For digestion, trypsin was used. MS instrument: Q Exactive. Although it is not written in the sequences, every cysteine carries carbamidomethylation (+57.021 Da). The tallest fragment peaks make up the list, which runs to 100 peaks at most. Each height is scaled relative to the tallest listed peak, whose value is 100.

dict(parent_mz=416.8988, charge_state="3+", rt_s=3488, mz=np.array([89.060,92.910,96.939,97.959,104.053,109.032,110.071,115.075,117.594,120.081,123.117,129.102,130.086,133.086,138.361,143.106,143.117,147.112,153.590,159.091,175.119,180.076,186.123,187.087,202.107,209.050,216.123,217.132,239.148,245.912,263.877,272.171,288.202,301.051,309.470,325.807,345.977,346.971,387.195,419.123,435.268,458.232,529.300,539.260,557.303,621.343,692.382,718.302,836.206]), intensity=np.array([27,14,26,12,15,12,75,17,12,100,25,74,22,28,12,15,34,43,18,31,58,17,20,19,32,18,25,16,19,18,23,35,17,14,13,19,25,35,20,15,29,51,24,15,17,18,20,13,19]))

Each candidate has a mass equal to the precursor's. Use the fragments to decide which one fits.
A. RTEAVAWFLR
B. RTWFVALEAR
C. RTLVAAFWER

Option A.

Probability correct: 99%
Peak assignments:
120.081  Imm-F
175.119  y1
458.232  b4
159.091  Imm-W
435.268  y3
692.382  y5
387.195  b3
621.343  y4
557.303  b5
288.202  y2